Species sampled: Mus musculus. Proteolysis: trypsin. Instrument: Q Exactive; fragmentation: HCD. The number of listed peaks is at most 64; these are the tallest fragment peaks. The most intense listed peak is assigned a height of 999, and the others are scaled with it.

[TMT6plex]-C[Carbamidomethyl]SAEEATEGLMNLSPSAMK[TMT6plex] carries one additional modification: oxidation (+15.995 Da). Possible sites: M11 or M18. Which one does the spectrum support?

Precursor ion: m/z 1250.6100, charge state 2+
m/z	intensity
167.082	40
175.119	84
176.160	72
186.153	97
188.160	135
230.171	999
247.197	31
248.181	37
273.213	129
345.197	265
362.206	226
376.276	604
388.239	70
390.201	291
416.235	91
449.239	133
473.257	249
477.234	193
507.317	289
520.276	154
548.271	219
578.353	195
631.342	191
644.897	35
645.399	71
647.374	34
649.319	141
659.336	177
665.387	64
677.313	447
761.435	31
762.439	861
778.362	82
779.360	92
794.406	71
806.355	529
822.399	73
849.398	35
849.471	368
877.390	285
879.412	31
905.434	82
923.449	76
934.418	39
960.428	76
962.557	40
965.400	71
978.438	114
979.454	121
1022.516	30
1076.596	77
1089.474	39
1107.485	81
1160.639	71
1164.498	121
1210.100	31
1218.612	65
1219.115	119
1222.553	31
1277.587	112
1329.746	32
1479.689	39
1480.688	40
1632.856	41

A fit to y2 at 507.317, y5 at 762.439 and y6 at 849.471 is obtained with M11 and not with M18. The site is M11: [TMT6plex]-C[Carbamidomethyl]SAEEATEGLM[Oxidation]NLSPSAMK[TMT6plex].

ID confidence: almost certain, 99%
Peak assignments: intact tag (230.171) | y5 (762.439) | y1 (376.276) | b5 (806.355) | b4 (677.313) | y6 (849.471) | b1 (390.201) | y2 (507.317) | b6 (877.390) | a1 (362.206) | b3 (548.271) | y3 (578.353) | b2 (477.234) | a3 (520.276) | a4 (649.319) | a2 (449.239) | b9 (1164.498) | parent-CH4SO^2+ isotope (1219.115) | b7 (978.438) | b10 (1277.587) | a5 (778.362) | b8 (1107.485) | y8 (1076.596) | b7-H2O (960.428) | parent-CH4SO^2+ (1218.612) | y4 (665.387) | y7 (962.557) | b8-H2O (1089.474) | a6 (849.398) | y4-H2O (647.374) | y11-CH4SO (1329.746)